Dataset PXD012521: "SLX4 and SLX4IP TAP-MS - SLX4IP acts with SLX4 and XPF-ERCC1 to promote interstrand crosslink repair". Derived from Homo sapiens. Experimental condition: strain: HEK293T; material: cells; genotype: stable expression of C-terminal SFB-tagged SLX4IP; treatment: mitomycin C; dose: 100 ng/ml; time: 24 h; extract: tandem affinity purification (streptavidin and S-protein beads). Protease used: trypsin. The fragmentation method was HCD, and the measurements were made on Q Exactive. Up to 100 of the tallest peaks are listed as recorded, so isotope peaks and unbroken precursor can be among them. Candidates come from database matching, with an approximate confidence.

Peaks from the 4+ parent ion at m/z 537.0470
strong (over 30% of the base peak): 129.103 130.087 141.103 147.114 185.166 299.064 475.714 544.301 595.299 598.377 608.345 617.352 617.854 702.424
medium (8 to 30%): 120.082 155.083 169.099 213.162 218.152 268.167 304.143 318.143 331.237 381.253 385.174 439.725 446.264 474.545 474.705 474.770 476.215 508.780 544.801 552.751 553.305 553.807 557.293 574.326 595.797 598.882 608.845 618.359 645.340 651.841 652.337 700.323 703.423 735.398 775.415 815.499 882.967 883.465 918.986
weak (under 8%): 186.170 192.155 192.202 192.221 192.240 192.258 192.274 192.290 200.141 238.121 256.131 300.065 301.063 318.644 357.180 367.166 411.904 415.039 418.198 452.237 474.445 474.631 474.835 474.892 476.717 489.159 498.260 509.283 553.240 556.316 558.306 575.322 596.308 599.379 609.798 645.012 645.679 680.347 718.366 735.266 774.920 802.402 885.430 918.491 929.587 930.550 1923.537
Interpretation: VLPASELSDPGLLLKQDLAK plus a calcium ion in place of two protons (+37.947 Da), site not determined (90%)
From protein: Protein SLX4IP (SLX4IP, Q5VYV7)
Protein positions: 333-352
Species: Homo sapiens
Neutral mass: 2144.159 Da
Assignments: 185.166 is a2, 129.103 is y1-18, 598.377 is y11^2, 147.114 is y1, 130.087 is y1-17, 702.424 is y6, 574.326 is y5, 218.152 is y2, 331.237 is y3, 815.499 is y7, 557.293 is y5-17, 598.882 is y11^2 isotope, 446.264 is y4, 213.162 is b2, 882.967 is y16^2, 385.174 is internal PASE, 703.423 is y6 isotope, 381.253 is b4, 268.167 is internal PGL, 883.465 is y16^2 isotope, 357.180 is internal QDL, 556.316 is y5-18, 200.141 is y2-18, 256.131 is internal PAS, 498.260 is internal PASEL, 918.491 is y17^2, 774.920 is y14^2, 645.012 is y18^3, 186.170 is a2 isotope, 599.379 is y11^2 2nd isotope, 238.121 is internal PAS-18